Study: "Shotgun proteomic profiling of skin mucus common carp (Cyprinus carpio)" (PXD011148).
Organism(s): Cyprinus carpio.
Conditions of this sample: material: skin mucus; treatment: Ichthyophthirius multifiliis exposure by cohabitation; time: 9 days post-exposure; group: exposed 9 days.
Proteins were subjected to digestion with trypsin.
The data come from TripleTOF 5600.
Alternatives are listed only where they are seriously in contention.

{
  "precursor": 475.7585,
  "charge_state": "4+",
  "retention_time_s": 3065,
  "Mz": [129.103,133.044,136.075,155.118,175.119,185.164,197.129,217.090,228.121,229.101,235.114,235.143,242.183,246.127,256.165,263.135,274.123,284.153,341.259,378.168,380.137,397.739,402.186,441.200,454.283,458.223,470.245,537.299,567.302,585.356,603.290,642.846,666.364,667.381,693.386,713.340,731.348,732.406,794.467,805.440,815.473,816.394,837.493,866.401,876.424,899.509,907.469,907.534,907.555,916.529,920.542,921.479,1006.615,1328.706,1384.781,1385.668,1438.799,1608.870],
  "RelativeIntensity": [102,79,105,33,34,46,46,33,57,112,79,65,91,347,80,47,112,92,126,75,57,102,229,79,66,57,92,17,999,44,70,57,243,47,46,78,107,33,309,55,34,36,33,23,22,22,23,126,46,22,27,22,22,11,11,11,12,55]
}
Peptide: C(+57.02)LQLTDYVIKVPHSAR 99%
Molecular formula: C84H138N24O24S
Precursor mass error: +0.7 ppm
Matched intensity: 70%
Bonds covered: 12 of 15
Order taken from the database: C1-L2, H13-A15
Peaks accounted for: 133.04 = a1, 136.08 = imm Y, 175.12 = y1, 197.13 = internal VP, 246.13 = a2, 274.12 = b2, 284.15 = y5++, 341.26 = internal VIK, 378.17 = internal DYV, 397.74 = y7++, 402.19 = b3, 454.28 = y8++, 458.22 = internal QLTD, 470.25 = y4, 567.30 = y5, 642.85 = y11++, 666.36 = y6, 693.39 = y12++, 713.34 = b6-H2O, 731.35 = b6, 794.47 = y7, 805.44 = y14-NH3++, 907.56 = y8, 1006.62 = y9, 1608.87 = y14-H2O